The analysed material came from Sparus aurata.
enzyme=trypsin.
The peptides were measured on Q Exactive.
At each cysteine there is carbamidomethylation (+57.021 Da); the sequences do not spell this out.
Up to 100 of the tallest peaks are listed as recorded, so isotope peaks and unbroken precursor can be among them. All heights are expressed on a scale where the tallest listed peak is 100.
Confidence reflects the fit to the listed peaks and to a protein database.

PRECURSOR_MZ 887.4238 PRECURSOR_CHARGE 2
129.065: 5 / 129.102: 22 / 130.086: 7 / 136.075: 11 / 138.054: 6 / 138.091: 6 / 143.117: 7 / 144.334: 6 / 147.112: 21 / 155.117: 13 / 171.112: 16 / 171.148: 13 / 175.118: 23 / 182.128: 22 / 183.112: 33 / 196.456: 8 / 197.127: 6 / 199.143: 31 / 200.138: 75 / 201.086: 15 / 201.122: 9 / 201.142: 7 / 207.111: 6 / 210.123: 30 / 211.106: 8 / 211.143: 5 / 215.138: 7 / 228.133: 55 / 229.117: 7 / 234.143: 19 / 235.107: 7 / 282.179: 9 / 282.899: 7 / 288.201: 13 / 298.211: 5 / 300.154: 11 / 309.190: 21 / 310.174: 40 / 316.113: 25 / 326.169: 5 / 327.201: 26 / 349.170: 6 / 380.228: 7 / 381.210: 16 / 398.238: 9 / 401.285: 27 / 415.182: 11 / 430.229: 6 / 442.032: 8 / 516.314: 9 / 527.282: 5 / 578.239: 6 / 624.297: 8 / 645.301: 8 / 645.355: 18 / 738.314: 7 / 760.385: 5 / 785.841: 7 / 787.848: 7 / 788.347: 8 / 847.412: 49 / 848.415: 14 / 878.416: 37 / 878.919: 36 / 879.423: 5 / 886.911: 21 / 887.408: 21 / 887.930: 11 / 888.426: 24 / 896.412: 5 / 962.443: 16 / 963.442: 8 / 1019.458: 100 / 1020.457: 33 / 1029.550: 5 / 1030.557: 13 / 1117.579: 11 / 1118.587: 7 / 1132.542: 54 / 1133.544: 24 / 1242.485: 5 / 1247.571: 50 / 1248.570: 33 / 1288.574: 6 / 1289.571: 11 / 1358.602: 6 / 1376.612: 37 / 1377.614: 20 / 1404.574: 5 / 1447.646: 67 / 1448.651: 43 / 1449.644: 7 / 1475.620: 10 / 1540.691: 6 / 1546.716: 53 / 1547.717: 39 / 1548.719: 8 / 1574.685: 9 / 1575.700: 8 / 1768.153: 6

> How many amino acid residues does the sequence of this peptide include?
16 residues in total.

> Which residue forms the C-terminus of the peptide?
Residue: arginine (R).

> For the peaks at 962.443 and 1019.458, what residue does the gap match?
With a residue mass of 57.021, glycine (G) matches the gap of 57.015.

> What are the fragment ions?
143.12 internal VA-CO, 171.11 internal VA, 171.15 internal VV-CO, 175.12 y1, 199.14 internal VV, 200.14 a2, 201.09 internal AE, 201.12 internal DL-CO, 201.14 a2 13C, 210.12 b2-H2O, 211.11 b2-NH3, 228.13 b2, 229.12 internal DL, 288.20 y2, 300.15 internal VAE, 309.19 b3-H2O, 310.17 b3-NH3, 316.11 internal AED, 327.20 b3, 380.23 b4-H2O, 381.21 b4-NH3, 398.24 b4, 401.29 y3, 415.18 internal VAED, 516.31 y4, 527.28 b5, 645.36 y5, 760.39 y6, 847.41 y7, 848.42 y7 13C, 878.42 precursor-H2O(2+), 878.92 precursor-H2O(2+) 13C, 879.42 precursor-H2O(2+) 13C2, 962.44 y8, 963.44 y8 13C, 1019.46 y9, 1020.46 y9 13C, 1132.54 y10, 1133.54 y10 13C, 1247.57 y11, 1248.57 y11 13C, 1358.60 y12-H2O, 1376.61 y12, 1377.61 y12 13C, 1447.65 y13, 1448.65 y13 13C, 1449.64 y13 13C2, 1546.72 y14, 1547.72 y14 13C, 1548.72 y14 13C2

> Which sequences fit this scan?
QVVAEDLGDSDEDLLR
Confidence: good, 90%

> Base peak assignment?
m/z 1019.458 = y9; the last 9 residues (GDSDEDLLR), charge 1+.